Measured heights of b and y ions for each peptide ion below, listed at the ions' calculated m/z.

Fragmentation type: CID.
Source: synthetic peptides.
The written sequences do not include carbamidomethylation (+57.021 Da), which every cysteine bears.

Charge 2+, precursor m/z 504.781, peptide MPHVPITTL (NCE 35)
229.10 2 b2
233.12 70 b4 2+
233.15 70 y2
281.64 1 b5 2+
334.20 27 y3
338.19 2 b6 2+
366.16 5 b3
388.71 4 b7 2+
390.73 2 y7 2+
439.23 75 b8 2+
439.26 75 y8 2+
447.28 14 y4
465.23 58 b4
544.33 66 y5
562.28 4 b5
643.40 5 y6
675.36 75 b6
776.41 100 b7
780.46 4 y7
877.46 65 b8
877.51 65 y8

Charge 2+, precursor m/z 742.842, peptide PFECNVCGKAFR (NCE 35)
245.13 13 b2
322.19 17 y2
374.17 27 b3
393.22 39 y3
419.22 3 y7 2+
476.25 5 y8 2+
521.32 10 y4
534.20 14 b4
546.73 2 b9 2+
556.26 31 y9 2+
578.34 49 y5
582.25 6 b10 2+
620.78 100 y10 2+
648.24 16 b5
694.32 100 y11 2+
738.37 37 y6
747.31 8 b6
837.44 38 y7
907.34 10 b7
951.48 48 y8
964.37 3 b8
1092.46 26 b9
1111.51 68 y9
1163.50 11 b10
1240.56 44 y10
1310.57 17 b11
1387.62 7 y11

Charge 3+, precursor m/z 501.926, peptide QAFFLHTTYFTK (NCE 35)
147.11 1 y1
200.10 2 b2
248.16 1 y2
279.65 1 y4 2+
330.17 10 y5 2+
347.17 1 b3
372.70 2 b6 2+
380.70 1 y6 2+
395.23 3 y3
423.22 2 b7 2+
449.23 29 y7 2+
494.24 1 b4
505.77 2 y8 2+
558.29 6 y4
579.30 65 y9 2+
607.32 1 b5
628.81 1 b10 2+
652.84 36 y10 2+
659.34 8 y5
679.33 2 b11 2+
688.36 4 y11 2+
744.38 100 b6
760.39 16 y6
845.43 1 b7
897.45 1 y7
1010.53 1 y8

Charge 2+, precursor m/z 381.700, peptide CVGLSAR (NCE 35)
175.12 1 y1
223.64 1 y4 2+
246.16 2 y2
252.15 1 y5 2+
260.11 26 b2
301.68 1 y6 2+
317.13 7 b3
333.19 15 y3
430.21 4 b4
446.27 6 y4
503.29 100 y5
517.24 3 b5
588.28 1 b6
602.36 2 y6

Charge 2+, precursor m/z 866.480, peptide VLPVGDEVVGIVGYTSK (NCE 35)
310.21 1 b3
335.19 2 y3
409.28 1 b4
462.26 1 y9 2+
466.30 1 b5
498.26 2 y4
555.28 7 y5
581.33 1 b6
654.35 7 y6
662.34 1 y13 2+
710.37 1 b7
711.88 1 y14 2+
760.40 100 y15 2+
767.43 3 y7
809.44 5 b8
816.95 1 y16 2+
824.45 12 y8
908.51 7 b9
923.52 7 y9
965.53 3 b10
1022.59 3 y10
1078.61 5 b11
1151.63 2 y11
1177.68 5 b12
1234.70 2 b13
1266.66 1 y12
1323.68 4 y13
1397.77 2 b14
1422.75 1 y14
1498.82 1 b15
1519.80 2 y15
1585.85 1 b16

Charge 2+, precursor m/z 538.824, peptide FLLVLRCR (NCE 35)
175.12 19 y1
261.16 100 b2
302.67 9 y4 2+
335.15 35 y2
352.21 19 y5 2+
374.24 50 b3
408.75 57 y6 2+
451.77 1 b7 2+
465.29 27 y7 2+
473.31 19 b4
491.25 15 y3
586.40 7 b5
604.33 31 y4
703.40 24 y5
742.50 26 b6
816.49 18 y6
902.53 28 b7
929.57 5 y7

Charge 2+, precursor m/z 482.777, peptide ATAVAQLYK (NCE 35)
147.11 6 y1
173.09 25 b2
244.13 7 b3
276.16 1 y4 2+
310.18 29 y2
343.20 37 b4
361.22 1 y6 2+
396.73 20 y7 2+
414.23 13 b5
423.26 10 y3
447.26 10 y8 2+
542.29 4 b6
551.32 23 y4
622.36 91 y5
655.38 22 b7
721.42 47 y6
792.46 100 y7
818.44 20 b8
893.51 1 y8

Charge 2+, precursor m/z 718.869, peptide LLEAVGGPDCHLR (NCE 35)
227.18 4 b2
288.20 2 y2
356.22 6 b3
399.19 3 y6 2+
425.26 5 y3
427.26 16 b4
427.70 16 y7 2+
456.21 7 y8 2+
505.75 6 y9 2+
526.32 16 b5
541.26 13 y10 2+
575.27 1 b11 2+
583.34 10 b6
585.29 15 y4
605.79 23 y11 2+
640.37 7 b7
662.33 8 y12 2+
700.32 52 y5
737.42 1 b8
797.37 23 y6
852.45 5 b9
854.39 29 y7
911.42 100 y8
1010.48 21 y9
1012.48 4 b10
1081.52 9 y10
1149.54 3 b11
1210.56 7 y11
1262.62 5 b12

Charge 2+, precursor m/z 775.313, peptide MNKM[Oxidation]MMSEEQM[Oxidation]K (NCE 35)
246.09 4 b2
294.15 5 y2
374.19 8 b3
384.17 1 y6 2+
392.15 1 b6 2+
422.21 7 y3
435.67 1 b7 2+
449.69 1 y7 2+
500.19 1 b8 2+
515.21 1 y8 2+
521.22 12 b4
551.25 13 y4
564.71 1 b9 2+
588.72 10 y9 2+
652.77 50 y10 2+
680.29 11 y5
702.26 16 b11 2+
709.79 16 y11 2+
767.32 100 y6
783.30 10 b6
870.33 6 b7
898.36 22 y7
999.38 12 b8
1029.40 38 y8
1128.42 13 b9
1176.44 32 y9
1256.48 6 b10
1304.54 4 y10
1403.51 5 b11

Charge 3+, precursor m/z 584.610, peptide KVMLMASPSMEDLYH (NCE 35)
180.11 1 b3 2+
228.17 1 b2
274.13 5 y4 2+
302.17 1 b5 2+
319.14 3 y2
337.69 3 b6 2+
338.65 2 y5 2+
359.21 2 b3
381.21 8 b7 2+
404.17 5 y6 2+
429.73 2 b8 2+
432.22 3 y3
447.69 1 y7 2+
472.30 8 b4
473.25 6 b9 2+
496.21 100 y8 2+
538.77 8 b10 2+
539.73 18 y9 2+
547.25 22 y4
575.25 4 y10 2+
603.29 20 b11 2+
603.34 20 b5
640.77 5 y11 2+
660.80 3 b12 2+
674.37 22 b6
676.29 22 y5
697.31 3 y12 2+
717.35 4 b13 2+
761.40 45 b7
798.88 2 b14 2+
807.33 8 y6
812.36 3 y14 2+
858.46 1 b8
894.37 24 y7
945.49 4 b9
991.42 10 y8
1076.53 1 b10
1078.45 2 y9
1149.49 1 y10
1280.53 1 y11
1320.60 1 b12
1393.61 1 y12
1433.68 1 b13

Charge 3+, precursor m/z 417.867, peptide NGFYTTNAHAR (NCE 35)
172.07 3 b2
175.12 1 y1
192.11 1 y3 2+
227.63 1 y4 2+
246.16 1 y2
284.65 2 y5 2+
319.14 21 b3
335.17 8 y6 2+
383.21 8 y3
385.70 20 y7 2+
454.25 1 y4
467.23 100 y8 2+
482.20 2 b4
503.72 1 b9 2+
568.30 1 y5
569.28 8 y10 2+
583.25 1 b5
669.34 1 y6
684.30 1 b6
770.39 1 y7
798.34 1 b7
933.45 1 y8

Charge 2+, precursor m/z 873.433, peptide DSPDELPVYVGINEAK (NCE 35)
300.12 1 b3
347.19 1 y3
415.15 1 b4
461.24 2 y4
496.77 1 y9 2+
544.19 5 b5
545.30 1 y10 2+
574.32 2 y5
601.84 1 y11 2+
631.34 18 y6
657.27 32 b6
666.36 1 y12 2+
730.41 7 y7
754.33 1 b7
772.40 34 y14 2+
815.92 2 y15 2+
853.39 6 b8
893.47 11 y8
992.54 2 y9
1016.46 5 b9
1089.59 100 y10
1115.53 14 b10
1172.55 1 b11
1202.68 12 y11
1285.63 4 b12
1331.72 2 y12
1399.67 1 b13
1446.75 1 y13
1528.72 1 b14
1599.75 1 b15

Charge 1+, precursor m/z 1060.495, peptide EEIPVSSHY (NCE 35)
319.14 8 y2
372.18 1 b3
406.17 6 y3
469.23 1 b4
493.20 19 y4
568.30 1 b5
592.27 2 y5
655.33 1 b6
689.33 100 y6
742.36 3 b7
802.41 27 y7
879.42 24 b8
931.45 3 y8